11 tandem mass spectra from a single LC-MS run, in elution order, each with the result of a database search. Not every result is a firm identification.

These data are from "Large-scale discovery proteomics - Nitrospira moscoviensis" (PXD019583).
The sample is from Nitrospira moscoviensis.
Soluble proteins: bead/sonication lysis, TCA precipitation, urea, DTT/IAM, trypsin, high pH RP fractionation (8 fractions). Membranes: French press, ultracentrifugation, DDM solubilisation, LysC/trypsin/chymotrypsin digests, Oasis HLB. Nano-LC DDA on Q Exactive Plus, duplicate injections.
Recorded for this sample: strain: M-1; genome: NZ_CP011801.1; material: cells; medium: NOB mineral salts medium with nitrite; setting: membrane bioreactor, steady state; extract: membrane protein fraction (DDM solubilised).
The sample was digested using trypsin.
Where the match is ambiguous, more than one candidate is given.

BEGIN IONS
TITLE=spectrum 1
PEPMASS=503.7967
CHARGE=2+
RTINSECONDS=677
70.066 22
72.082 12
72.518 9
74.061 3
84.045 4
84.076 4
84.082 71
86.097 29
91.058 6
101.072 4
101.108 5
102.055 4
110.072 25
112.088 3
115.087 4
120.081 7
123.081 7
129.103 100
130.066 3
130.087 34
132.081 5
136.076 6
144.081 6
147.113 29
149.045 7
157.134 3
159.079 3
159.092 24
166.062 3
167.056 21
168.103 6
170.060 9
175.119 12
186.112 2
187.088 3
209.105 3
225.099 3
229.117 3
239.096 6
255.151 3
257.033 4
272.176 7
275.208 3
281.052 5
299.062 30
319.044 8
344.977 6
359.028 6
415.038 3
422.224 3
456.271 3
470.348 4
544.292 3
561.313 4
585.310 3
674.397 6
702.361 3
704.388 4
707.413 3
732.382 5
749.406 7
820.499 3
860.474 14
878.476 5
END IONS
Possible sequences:
- WLREFKK: 99%
Share of listed intensity explained: 56%; Species: Nitrospira moscoviensis; Observed mass: 1005.579 Da
Labelled peaks: y1-H2O at 129.103, immonium K-NH3 at 84.082, y1-NH3 at 130.087, y1 at 147.113, immonium L/I at 86.097, immonium W at 159.092, b6 at 860.474, a2 at 272.176, immonium F at 120.081, b5 at 732.382, immonium K at 101.108, a5 at 704.388, immonium E-H2O at 84.045, immonium E at 102.055, int(REFK) at 561.313, y2 at 275.208, y5 at 707.413, immonium R-NH3 at 112.088, b4 at 585.310, b6-NH3^2 at 422.224, y6 at 820.499, b3 at 456.271

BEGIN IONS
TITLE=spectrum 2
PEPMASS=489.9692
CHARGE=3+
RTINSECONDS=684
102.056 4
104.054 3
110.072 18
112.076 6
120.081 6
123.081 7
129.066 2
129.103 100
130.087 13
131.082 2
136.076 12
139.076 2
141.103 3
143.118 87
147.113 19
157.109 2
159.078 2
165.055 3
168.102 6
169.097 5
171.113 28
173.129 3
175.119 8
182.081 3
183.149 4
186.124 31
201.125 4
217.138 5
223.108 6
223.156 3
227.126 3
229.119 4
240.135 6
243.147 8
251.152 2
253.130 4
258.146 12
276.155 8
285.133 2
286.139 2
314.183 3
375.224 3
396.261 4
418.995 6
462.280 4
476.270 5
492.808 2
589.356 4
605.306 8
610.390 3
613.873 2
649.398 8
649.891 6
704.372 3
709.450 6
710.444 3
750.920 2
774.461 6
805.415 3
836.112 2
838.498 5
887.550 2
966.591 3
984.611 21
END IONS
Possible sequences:
- AVAGGKPLGKLTVEK: 99%
Share of listed intensity explained: 62%; Species: Nitrospira moscoviensis; Observed mass: 1466.886 Da
Labelled peaks: y1-H2O at 129.103, a2 at 143.118, b2 at 171.113, y9 at 984.611, y1 at 147.113, y1-NH3 at 130.087, y2-H2O at 258.146, int(GGK) at 243.147, y13^2 at 649.398, y2 at 276.155, y7 at 774.461, y4 at 476.270, int(GKPL) at 396.261, y5 at 589.356, immonium E at 102.056, int(AGGK) at 314.183, y3 at 375.224, y9-H2O at 966.591, int(PLGKLT) at 610.390, y9^2 at 492.808, y12^2 at 613.873, y8 at 887.550

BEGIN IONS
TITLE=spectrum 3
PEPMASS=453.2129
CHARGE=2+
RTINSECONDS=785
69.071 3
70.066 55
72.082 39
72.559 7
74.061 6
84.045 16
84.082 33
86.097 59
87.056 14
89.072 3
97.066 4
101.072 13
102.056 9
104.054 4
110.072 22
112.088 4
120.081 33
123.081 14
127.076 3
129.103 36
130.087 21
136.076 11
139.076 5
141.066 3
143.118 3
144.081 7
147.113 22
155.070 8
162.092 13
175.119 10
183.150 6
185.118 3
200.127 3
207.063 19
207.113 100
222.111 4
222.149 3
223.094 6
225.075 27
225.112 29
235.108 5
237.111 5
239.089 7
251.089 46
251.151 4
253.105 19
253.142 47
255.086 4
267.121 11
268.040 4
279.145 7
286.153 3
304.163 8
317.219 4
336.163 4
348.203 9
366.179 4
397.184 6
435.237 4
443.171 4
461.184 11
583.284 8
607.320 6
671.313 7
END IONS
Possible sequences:
- SFPIHSM[+15.9949]A: 75%
Observed mass: 904.411 Da
Labelled peaks: a2 at 207.113, immonium L/I at 86.097, immonium P at 70.066, immonium F at 120.081, immonium H at 110.072, y4 at 461.184, int(PIH) at 348.203, a3 at 304.163, y6 at 671.313, y4-CH4SO at 397.184, y6-CH4SO at 607.320, b2 at 235.108, y6^2 at 336.163, int(PIHS) at 435.237, y4-H2O at 443.171, immonium M at 104.054

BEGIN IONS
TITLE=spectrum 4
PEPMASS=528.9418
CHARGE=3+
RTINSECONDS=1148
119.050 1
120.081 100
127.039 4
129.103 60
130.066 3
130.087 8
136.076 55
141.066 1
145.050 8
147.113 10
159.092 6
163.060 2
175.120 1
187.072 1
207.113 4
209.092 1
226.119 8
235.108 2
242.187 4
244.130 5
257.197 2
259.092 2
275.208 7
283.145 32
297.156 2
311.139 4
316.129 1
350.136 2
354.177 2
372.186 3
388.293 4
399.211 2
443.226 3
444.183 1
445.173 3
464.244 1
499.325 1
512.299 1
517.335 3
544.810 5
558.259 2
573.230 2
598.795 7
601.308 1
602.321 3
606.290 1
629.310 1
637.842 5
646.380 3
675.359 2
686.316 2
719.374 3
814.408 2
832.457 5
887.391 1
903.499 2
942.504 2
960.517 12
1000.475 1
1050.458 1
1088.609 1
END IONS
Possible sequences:
- FYADKGAWEELKK: 99%
Share of listed intensity explained: 85%; Species: Nitrospira moscoviensis; Observed mass: 1583.804 Da
Labelled peaks: immonium F at 120.081, y1-H2O at 129.103, immonium Y at 136.076, a2 at 283.145, y8 at 960.517, y1 at 147.113, y1-NH3 at 130.087, y2 at 275.208, immonium W at 159.092, y11^2 at 637.842, y9^2 at 544.810, int(DK) at 244.130, y6 at 832.457, int(YA-CO) at 207.113, y3 at 388.293, int(LK) at 242.187, b2 at 311.139, y5 at 646.380, y4 at 517.335, y12^2 at 719.374, int(ADKG) at 372.186, y10^2 at 602.321, int(WEE) at 445.173, y7 at 903.499, y2-H2O at 257.197, int(YA) at 235.108, y8-H2O at 942.504, int(EE) at 259.092, int(YAD) at 350.136, int(WEEL) at 558.259, y9 at 1088.609, int(WE) at 316.129, int(AD) at 187.072, y4-H2O at 499.325

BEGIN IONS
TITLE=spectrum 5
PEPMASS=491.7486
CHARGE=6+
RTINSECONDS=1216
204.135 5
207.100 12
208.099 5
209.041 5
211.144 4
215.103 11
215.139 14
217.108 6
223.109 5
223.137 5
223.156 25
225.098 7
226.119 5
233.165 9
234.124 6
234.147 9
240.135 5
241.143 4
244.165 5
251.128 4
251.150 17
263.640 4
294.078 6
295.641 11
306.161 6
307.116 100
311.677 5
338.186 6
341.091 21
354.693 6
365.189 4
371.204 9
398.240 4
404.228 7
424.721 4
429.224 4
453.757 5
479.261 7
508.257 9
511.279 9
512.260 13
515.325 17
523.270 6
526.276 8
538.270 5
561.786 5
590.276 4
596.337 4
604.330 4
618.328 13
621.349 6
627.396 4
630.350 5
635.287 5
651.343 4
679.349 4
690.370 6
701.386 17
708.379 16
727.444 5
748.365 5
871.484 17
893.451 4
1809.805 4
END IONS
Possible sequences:
- HIESAIGHRPHVTMDDGADVVSHLHSK: 90%
Share of listed intensity explained: 27%; Species: Nitrospira moscoviensis; Observed mass: 2944.448 Da
Labelled peaks: a2 at 223.156, b2 at 251.150, b7 at 708.379, b11^2 at 618.328, y2 at 234.147, y3 at 371.204, y9^2 at 511.279, y7^2 at 404.228, b13^3 at 479.261, b7^2 at 354.693, b7-H2O at 690.370, int(HVT) at 338.186, y5 at 621.349, b5 at 538.270, y8^2 at 453.757, b6 at 651.343, y5-NH3 at 604.330

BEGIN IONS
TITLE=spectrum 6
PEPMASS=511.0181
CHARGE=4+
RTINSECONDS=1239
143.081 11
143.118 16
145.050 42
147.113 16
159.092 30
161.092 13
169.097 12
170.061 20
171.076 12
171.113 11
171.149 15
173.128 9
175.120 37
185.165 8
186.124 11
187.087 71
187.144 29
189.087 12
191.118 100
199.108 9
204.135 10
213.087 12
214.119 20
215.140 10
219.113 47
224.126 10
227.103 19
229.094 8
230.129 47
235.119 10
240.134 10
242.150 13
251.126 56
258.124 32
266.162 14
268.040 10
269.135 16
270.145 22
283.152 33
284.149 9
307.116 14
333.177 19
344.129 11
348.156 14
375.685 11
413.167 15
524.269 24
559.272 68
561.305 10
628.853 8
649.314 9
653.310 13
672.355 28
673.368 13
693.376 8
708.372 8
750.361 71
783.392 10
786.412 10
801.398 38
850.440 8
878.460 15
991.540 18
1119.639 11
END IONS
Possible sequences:
- AWVNNEAHKLKPEMFAR: 99%
Share of listed intensity explained: 23%; Species: Nitrospira moscoviensis; Observed mass: 2040.043 Da
Labelled peaks: y6 at 750.361, a2 at 230.129, y1 at 175.120, b2 at 258.124, immonium W at 159.092, y4 at 524.269, y8 at 991.540, y7 at 878.460, y5 at 653.310, y6^2 at 375.685, y9 at 1119.639, y10^2 at 628.853

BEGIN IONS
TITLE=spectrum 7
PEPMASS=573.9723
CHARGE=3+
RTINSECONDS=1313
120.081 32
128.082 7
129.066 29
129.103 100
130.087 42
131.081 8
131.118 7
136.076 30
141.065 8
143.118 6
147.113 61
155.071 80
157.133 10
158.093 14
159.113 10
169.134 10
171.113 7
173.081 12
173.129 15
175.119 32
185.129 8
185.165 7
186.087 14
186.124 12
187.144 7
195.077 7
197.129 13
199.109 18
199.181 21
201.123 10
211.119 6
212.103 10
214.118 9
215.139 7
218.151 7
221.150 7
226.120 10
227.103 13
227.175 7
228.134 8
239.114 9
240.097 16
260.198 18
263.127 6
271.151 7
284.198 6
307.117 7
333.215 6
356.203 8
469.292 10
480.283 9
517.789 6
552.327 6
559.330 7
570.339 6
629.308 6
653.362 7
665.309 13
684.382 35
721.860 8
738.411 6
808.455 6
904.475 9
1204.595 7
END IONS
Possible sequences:
- QQGTTQAEREFALLK: 90%
Share of listed intensity explained: 33%; Species: Nitrospira moscoviensis; Observed mass: 1718.895 Da
Labelled peaks: y1-H2O at 129.103, y1 at 147.113, y1-NH3 at 130.087, immonium F at 120.081, y2 at 260.198, b2-NH3 at 240.097, b12-H2O^2 at 665.309, b2-H2O at 239.114, b13-H2O^2 at 721.860, y3^2 at 187.144, y11^2 at 653.362

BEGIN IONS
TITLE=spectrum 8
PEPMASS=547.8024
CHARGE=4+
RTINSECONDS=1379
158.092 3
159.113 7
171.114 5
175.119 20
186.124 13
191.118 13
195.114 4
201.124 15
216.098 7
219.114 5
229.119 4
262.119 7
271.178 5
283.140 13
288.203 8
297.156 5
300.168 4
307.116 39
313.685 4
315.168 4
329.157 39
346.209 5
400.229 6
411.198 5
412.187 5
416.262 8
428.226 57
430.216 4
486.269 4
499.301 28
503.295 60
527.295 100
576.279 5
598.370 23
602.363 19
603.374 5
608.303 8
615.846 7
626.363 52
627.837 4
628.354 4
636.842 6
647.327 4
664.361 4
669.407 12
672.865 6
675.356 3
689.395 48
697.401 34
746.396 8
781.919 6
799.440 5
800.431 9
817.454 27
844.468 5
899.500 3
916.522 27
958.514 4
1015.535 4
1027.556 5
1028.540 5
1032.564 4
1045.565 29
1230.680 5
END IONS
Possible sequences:
- RGDVVVAFNGKEVQSVSQLR: 99%
Share of listed intensity explained: 87%; Species: Nitrospira moscoviensis; Observed mass: 2187.180 Da
Labelled peaks: b5 at 527.295, y4 at 503.295, b4 at 428.226, b6 at 626.363, y6 at 689.395, b3 at 329.157, b7 at 697.401, y9 at 1045.565, a5 at 499.301, y8 at 916.522, y7 at 817.454, a6 at 598.370, y1 at 175.119, y5 at 602.363, int(EV-CO) at 201.124, int(AF-CO) at 191.118, int(GK) at 186.124, a7 at 669.407, y7-NH3 at 800.431, y13^2 at 746.396, y3 at 416.262, y2 at 288.203, int(QS) at 216.098, y11^2 at 615.846, int(FN) at 262.119, y14^2 at 781.919, y7-H2O^2 at 400.229, b12^2 at 636.842, y12^2 at 672.865, int(VA) at 171.114, b8 at 844.468, b4-NH3 at 411.198, y9-NH3 at 1028.540, y7-H2O at 799.440, y9-H2O at 1027.556, y11 at 1230.680, int(GKE-H2O) at 297.156, int(AF) at 219.114, y2-NH3 at 271.178, int(EV) at 229.119, b12-H2O^2 at 627.837, y4-NH3 at 486.269, b10 at 1015.535, b9 at 958.514, int(GKE) at 315.168, int(NGK) at 300.168, b6^2 at 313.685, y1-NH3 at 158.092, y8-NH3 at 899.500

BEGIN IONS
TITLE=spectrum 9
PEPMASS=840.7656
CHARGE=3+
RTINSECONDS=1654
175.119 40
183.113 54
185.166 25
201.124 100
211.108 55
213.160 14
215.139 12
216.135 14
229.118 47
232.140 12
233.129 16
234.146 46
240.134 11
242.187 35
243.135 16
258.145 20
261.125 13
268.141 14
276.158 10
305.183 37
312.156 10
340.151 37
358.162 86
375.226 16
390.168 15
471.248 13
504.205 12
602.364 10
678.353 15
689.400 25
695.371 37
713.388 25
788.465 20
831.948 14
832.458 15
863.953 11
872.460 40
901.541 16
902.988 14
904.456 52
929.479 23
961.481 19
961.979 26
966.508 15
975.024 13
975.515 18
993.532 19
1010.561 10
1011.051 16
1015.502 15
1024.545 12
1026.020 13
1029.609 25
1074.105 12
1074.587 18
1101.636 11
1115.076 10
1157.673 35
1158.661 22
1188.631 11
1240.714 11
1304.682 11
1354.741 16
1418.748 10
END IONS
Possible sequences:
- EVELKNPYENM[+15.9949]GAQLVREVASK: 99%
Share of listed intensity explained: 66%; Species: Nitrospira moscoviensis; Observed mass: 2519.275 Da
Labelled peaks: a2 at 201.124, b3 at 358.162, b2-H2O at 211.108, y16^2 at 904.456, b2 at 229.118, y2 at 234.146, y16-CH4SO^2 at 872.460, y3 at 305.183, b6-H2O at 695.371, b3-H2O at 340.151, y11 at 1157.673, int(LK) at 242.187, y17^2+i at 961.979, b6 at 713.388, y9 at 1029.609, y6 at 689.400, int(LV-CO) at 185.166, y17-CH4SO^2 at 929.479, y7 at 788.465, y5-H2O^2 at 258.145, y17^2 at 961.481, y8 at 901.541, int(PY-CO) at 233.129, y13-CH4SO at 1354.741, int(EL) at 243.135, int(PYE) at 390.168, int(LV) at 213.160, y2-H2O at 216.135, int(PY) at 261.125, b4 at 471.248, int(EL-CO) at 215.139, y13 at 1418.748

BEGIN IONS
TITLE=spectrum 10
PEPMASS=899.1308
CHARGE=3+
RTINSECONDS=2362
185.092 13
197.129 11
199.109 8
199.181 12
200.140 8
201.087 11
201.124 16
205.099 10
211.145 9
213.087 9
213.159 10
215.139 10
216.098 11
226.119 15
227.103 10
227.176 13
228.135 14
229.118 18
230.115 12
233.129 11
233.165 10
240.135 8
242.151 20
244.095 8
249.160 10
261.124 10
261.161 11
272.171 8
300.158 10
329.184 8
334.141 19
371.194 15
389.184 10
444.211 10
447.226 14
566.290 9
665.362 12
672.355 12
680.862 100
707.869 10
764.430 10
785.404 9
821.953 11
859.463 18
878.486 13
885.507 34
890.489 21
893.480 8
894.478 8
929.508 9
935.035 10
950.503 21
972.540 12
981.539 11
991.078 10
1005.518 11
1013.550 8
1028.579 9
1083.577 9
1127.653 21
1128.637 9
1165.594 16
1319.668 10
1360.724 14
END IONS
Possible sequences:
- GLADVQQELAYFPYQLTEQGGVIR: 60%
Observed mass: 2694.371 Da
Labelled peaks: y12^2 at 680.862, b3 at 242.151, y8 at 859.463, y7-NH3^2 at 371.194, y12 at 1360.724, y9 at 972.540, y12-NH3^2 at 672.355, y23^2 at 1319.668, int(PYQ) at 389.184, y10-NH3 at 1083.577, b6-H2O at 566.290

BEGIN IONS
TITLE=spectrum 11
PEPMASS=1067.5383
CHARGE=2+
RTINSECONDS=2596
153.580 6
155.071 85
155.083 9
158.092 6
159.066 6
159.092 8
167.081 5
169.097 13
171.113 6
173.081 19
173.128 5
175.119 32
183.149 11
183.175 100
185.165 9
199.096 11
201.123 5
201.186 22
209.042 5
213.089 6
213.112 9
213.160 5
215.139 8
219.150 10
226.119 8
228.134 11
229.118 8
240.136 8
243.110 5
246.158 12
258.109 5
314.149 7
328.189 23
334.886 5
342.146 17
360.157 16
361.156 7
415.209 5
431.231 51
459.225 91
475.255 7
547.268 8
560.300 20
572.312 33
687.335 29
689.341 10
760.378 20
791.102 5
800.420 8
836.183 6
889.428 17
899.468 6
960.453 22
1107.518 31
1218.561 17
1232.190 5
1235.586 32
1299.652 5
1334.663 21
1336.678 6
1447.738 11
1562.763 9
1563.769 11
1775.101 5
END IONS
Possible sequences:
- [-17.0265]-QTFVLDLVQFAEAEQWAR: 99%
Share of listed intensity explained: 60%; Species: Nitrospira moscoviensis; Observed mass: 2133.062 Da
Labelled peaks: b4 at 459.225, a4 at 431.231, b5 at 572.312, y1 at 175.119, y10 at 1235.586, y9 at 1107.518, b6 at 687.335, int(VLD) at 328.189, y8 at 960.453, y11 at 1334.663, y6 at 760.378, y4 at 560.300, y10-NH3 at 1218.561, b3-H2O at 342.146, y7 at 889.428, b3 at 360.157, y2 at 246.158, y12 at 1447.738, y13+i at 1563.769, int(VQ) at 228.134, y5 at 689.341, y13 at 1562.763, int(VL-CO) at 185.165, immonium W at 159.092, b7 at 800.420, int(LD) at 229.118, int(FVLD) at 475.255, y1-NH3 at 158.092, b2 at 213.089, int(LD-CO) at 201.123, int(EQ) at 258.109, int(VL) at 213.160, y3-NH3 at 415.209